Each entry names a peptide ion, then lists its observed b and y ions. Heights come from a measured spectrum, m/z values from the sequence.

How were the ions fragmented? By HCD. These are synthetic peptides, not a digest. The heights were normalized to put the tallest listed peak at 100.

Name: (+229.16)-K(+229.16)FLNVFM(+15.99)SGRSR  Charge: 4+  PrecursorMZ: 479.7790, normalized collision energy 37
[
x:175.1190 abundance:8 id:y1;
x:238.1404 abundance:13 id:y4²⁺;
x:262.1510 abundance:5 id:y2;
x:281.6564 abundance:10 id:y5²⁺;
x:286.1413 abundance:3 id:y7³⁺;
x:294.2177 abundance:11 id:b1²⁺;
x:367.7519 abundance:18 id:b2²⁺;
x:424.2939 abundance:24 id:b3²⁺;
x:475.2736 abundance:6 id:y4;
x:481.3154 abundance:100 id:b4²⁺;
x:530.8496 abundance:52 id:b5²⁺;
x:535.2640 abundance:2 id:y9²⁺;
x:562.3056 abundance:5 id:y5;
x:581.3323 abundance:2 id:b11³⁺;
x:604.3838 abundance:11 id:b6²⁺
]

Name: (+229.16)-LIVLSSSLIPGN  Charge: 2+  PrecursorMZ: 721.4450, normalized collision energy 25
[
x:133.0608 abundance:1 id:y1;
x:287.1350 abundance:100 id:y3;
x:343.2543 abundance:2 id:b1;
x:400.2191 abundance:4 id:y4;
x:555.4067 abundance:3 id:b3;
x:668.4908 abundance:4 id:b4;
x:755.5228 abundance:2 id:b5;
x:929.5869 abundance:6 id:b7;
x:1042.6710 abundance:18 id:b8;
x:1155.7550 abundance:49 id:b9
]

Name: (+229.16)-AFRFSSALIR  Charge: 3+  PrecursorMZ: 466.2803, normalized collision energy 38
[
x:175.1190 abundance:100 id:y1;
x:280.1818 abundance:2 id:y5²⁺;
x:288.2030 abundance:13 id:y2;
x:301.2073 abundance:25 id:b1;
x:302.6920 abundance:26 id:b3²⁺;
x:376.2263 abundance:3 id:b4²⁺;
x:397.2320 abundance:2 id:y7²⁺;
x:401.2871 abundance:18 id:y3;
x:419.7423 abundance:2 id:b5²⁺;
x:448.2757 abundance:27 id:b2;
x:463.2583 abundance:19 id:b6²⁺;
x:472.3242 abundance:28 id:y4;
x:475.2825 abundance:3 id:y8²⁺;
x:498.7769 abundance:70 id:b7²⁺;
x:548.8167 abundance:8 id:y9²⁺;
x:555.3189 abundance:65 id:b8²⁺;
x:559.3562 abundance:50 id:y5;
x:611.8609 abundance:17 id:b9²⁺;
x:646.3882 abundance:39 id:y6;
x:793.4567 abundance:27 id:y7;
x:925.5093 abundance:2 id:b6;
x:996.5464 abundance:10 id:b7;
x:1109.6305 abundance:4 id:b8
]

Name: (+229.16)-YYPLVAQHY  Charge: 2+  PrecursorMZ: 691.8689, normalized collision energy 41
[
x:319.1401 abundance:25 id:y2;
x:393.2336 abundance:53 id:b1;
x:518.2358 abundance:1 id:y4;
x:556.2969 abundance:100 id:b2;
x:653.3496 abundance:16 id:b3;
x:766.4337 abundance:67 id:b4;
x:865.5021 abundance:23 id:b5;
x:936.5392 abundance:11 id:b6;
x:1064.5978 abundance:2 id:b7
]

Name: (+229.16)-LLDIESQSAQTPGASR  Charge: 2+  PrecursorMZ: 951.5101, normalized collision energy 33
[
x:175.1190 abundance:17 id:y1;
x:262.1510 abundance:3 id:y2;
x:333.1881 abundance:1 id:y3;
x:343.2543 abundance:52 id:b1;
x:390.2096 abundance:3 id:y4;
x:456.3383 abundance:27 id:b2;
x:487.2623 abundance:40 id:y5;
x:571.3653 abundance:100 id:b3;
x:588.3100 abundance:13 id:y6;
x:684.4493 abundance:17 id:b4;
x:716.3686 abundance:6 id:y7;
x:787.4057 abundance:8 id:y8;
x:813.4919 abundance:24 id:b5;
x:874.4377 abundance:12 id:y9;
x:900.5240 abundance:9 id:b6;
x:1002.4963 abundance:6 id:y10;
x:1028.5825 abundance:8 id:b7;
x:1089.5283 abundance:19 id:y11;
x:1115.6146 abundance:6 id:b8;
x:1186.6517 abundance:5 id:b9;
x:1218.5709 abundance:16 id:y12;
x:1314.7102 abundance:8 id:b10;
x:1331.6550 abundance:26 id:y13;
x:1415.7579 abundance:6 id:b11;
x:1446.6819 abundance:8 id:y14;
x:1559.7660 abundance:11 id:y15;
x:1727.9014 abundance:2 id:b15
]

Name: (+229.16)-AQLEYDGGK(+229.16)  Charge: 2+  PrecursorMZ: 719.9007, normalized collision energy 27
[
x:301.2073 abundance:26 id:b1;
x:376.2757 abundance:7 id:y1;
x:429.2659 abundance:29 id:b2;
x:433.2972 abundance:5 id:y2;
x:490.3187 abundance:100 id:y3;
x:542.3500 abundance:18 id:b3;
x:605.3456 abundance:15 id:y4;
x:671.3926 abundance:32 id:b4;
x:768.4089 abundance:24 id:y5;
x:834.4559 abundance:8 id:b5;
x:897.4515 abundance:17 id:y6;
x:949.4828 abundance:56 id:b6;
x:1006.5043 abundance:2 id:b7;
x:1138.5941 abundance:10 id:y8
]

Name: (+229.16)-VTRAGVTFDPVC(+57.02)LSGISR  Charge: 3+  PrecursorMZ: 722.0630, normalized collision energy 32
[
x:175.1190 abundance:4 id:y1;
x:432.2565 abundance:1 id:y4;
x:457.7847 abundance:1 id:b7²⁺;
x:494.7658 abundance:5 id:y9²⁺;
x:519.2885 abundance:3 id:y5;
x:531.3189 abundance:2 id:b8²⁺;
x:588.8323 abundance:100 id:b9²⁺;
x:632.3726 abundance:2 id:y6;
x:637.3588 abundance:3 id:b10²⁺;
x:686.8929 abundance:5 id:b11²⁺;
x:766.9083 abundance:3 id:b12²⁺;
x:792.4033 abundance:6 id:y7;
x:823.4503 abundance:1 id:b13²⁺;
x:866.9663 abundance:1 id:b14²⁺;
x:891.4717 abundance:1 id:y8;
x:895.4771 abundance:2 id:b15²⁺;
x:988.5244 abundance:24 id:y9;
x:1103.5514 abundance:1 id:y10;
x:1176.6575 abundance:2 id:b9
]

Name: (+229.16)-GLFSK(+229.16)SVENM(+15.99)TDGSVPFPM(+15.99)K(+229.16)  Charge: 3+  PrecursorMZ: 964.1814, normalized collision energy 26
[
x:287.1917 abundance:2 id:b1;
x:310.6856 abundance:15 id:y3²⁺;
x:376.2757 abundance:8 id:y1;
x:400.2757 abundance:3 id:b2;
x:432.7462 abundance:28 id:y5²⁺;
x:482.2804 abundance:6 id:y6²⁺;
x:496.3207 abundance:3 id:b5²⁺;
x:547.3442 abundance:3 id:b3;
x:589.3709 abundance:6 id:b7²⁺;
x:620.3639 abundance:32 id:y3;
x:653.8922 abundance:16 id:b8²⁺;
x:710.9136 abundance:5 id:b9²⁺;
x:767.4323 abundance:4 id:y4;
x:784.4313 abundance:12 id:b10²⁺;
x:834.9552 abundance:10 id:b11²⁺;
x:864.4851 abundance:95 id:y5;
x:892.4687 abundance:53 id:b12²⁺;
x:920.9794 abundance:7 id:b13²⁺;
x:1014.0296 abundance:100 id:b15²⁺;
x:1107.6069 abundance:17 id:y8;
x:1136.0902 abundance:11 id:b17²⁺
]

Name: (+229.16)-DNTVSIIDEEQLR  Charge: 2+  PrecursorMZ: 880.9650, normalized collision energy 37
[
x:175.1190 abundance:51 id:y1;
x:288.2030 abundance:9 id:y2;
x:345.1971 abundance:47 id:b1;
x:416.2616 abundance:30 id:y3;
x:459.2401 abundance:24 id:b2;
x:545.3042 abundance:30 id:y4;
x:560.2878 abundance:46 id:b3;
x:659.3562 abundance:39 id:b4;
x:674.3468 abundance:100 id:y5;
x:746.3882 abundance:54 id:b5;
x:789.3737 abundance:14 id:y6;
x:859.4723 abundance:40 id:b6;
x:902.4578 abundance:16 id:y7;
x:972.5563 abundance:18 id:b7;
x:1015.5419 abundance:11 id:y8;
x:1087.5833 abundance:36 id:b8;
x:1102.5739 abundance:34 id:y9;
x:1201.6423 abundance:17 id:y10;
x:1216.6259 abundance:10 id:b9;
x:1302.6899 abundance:11 id:y11;
x:1345.6685 abundance:10 id:b10;
x:1416.7329 abundance:26 id:y12;
x:1473.7271 abundance:4 id:b11
]

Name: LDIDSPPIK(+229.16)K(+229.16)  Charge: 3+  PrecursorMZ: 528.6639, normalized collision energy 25
[
x:229.1183 abundance:22 id:b2;
x:342.2024 abundance:3 id:b3;
x:367.2704 abundance:3 id:y2²⁺;
x:376.2757 abundance:6 id:y1;
x:423.8125 abundance:1 id:y3²⁺;
x:457.2293 abundance:7 id:b4;
x:472.3389 abundance:27 id:y4²⁺;
x:520.8652 abundance:100 id:y5²⁺;
x:544.2613 abundance:8 id:b5;
x:564.3813 abundance:55 id:y6²⁺;
x:621.8947 abundance:57 id:y7²⁺;
x:678.4368 abundance:24 id:y8²⁺;
x:735.9503 abundance:13 id:y9²⁺
]

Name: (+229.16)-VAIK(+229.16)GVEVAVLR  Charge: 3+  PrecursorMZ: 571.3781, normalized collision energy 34
[
x:175.1190 abundance:59 id:y1;
x:288.2030 abundance:5 id:y2;
x:329.2386 abundance:24 id:b1;
x:387.2714 abundance:2 id:y3;
x:400.2757 abundance:15 id:b2;
x:435.8125 abundance:13 id:b4²⁺;
x:458.3085 abundance:5 id:y4;
x:464.3232 abundance:14 id:b5²⁺;
x:513.3598 abundance:11 id:b3;
x:513.8574 abundance:17 id:b6²⁺;
x:557.3770 abundance:16 id:y5;
x:578.3787 abundance:62 id:b7²⁺;
x:600.3873 abundance:14 id:y9²⁺;
x:627.9129 abundance:48 id:b8²⁺;
x:656.9293 abundance:15 id:y10²⁺;
x:663.4315 abundance:100 id:b9²⁺;
x:686.4196 abundance:13 id:y6;
x:692.4479 abundance:55 id:y11²⁺;
x:712.9657 abundance:50 id:b10²⁺;
x:769.5078 abundance:18 id:b11²⁺;
x:785.4880 abundance:4 id:y7;
x:842.5094 abundance:20 id:y8;
x:1155.7501 abundance:3 id:b7;
x:1199.7673 abundance:2 id:y9
]

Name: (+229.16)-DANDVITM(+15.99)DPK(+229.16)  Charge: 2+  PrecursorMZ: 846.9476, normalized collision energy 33
[
x:345.1971 abundance:6 id:b1;
x:376.2757 abundance:3 id:y1;
x:416.2343 abundance:3 id:b2;
x:473.3285 abundance:100 id:y2;
x:530.2772 abundance:3 id:b3;
x:588.3555 abundance:2 id:y3;
x:645.3041 abundance:19 id:b4;
x:744.3726 abundance:10 id:b5;
x:836.4385 abundance:2 id:y5;
x:857.4566 abundance:9 id:b6;
x:958.5043 abundance:2 id:b7;
x:1220.5667 abundance:7 id:b9
]